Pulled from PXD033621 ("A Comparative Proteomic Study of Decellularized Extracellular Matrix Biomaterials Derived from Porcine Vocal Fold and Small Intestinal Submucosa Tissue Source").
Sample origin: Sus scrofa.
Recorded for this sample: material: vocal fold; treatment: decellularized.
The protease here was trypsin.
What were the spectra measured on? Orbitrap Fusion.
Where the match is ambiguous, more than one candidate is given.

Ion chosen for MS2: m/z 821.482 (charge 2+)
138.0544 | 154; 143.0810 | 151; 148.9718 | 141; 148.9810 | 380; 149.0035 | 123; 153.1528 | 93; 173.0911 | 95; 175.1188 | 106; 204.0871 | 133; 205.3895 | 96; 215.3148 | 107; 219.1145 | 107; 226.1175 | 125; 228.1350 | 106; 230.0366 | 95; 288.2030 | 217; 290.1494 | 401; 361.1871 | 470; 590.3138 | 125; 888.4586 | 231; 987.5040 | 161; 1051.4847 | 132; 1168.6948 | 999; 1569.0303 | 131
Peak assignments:
- y10, 1168.69
- b4, 361.19
- b3, 290.15
- int AA, 143.08
- b2, 219.11
- int NI, 228.14
ID: AFAAIPTNILLLEQK
Posterior probability: 90%
PTMs: none; Bond coverage: 4 of 14; Observed mass: 1640.949 Da; Stretches of unproven order: A1-F2, P6-K15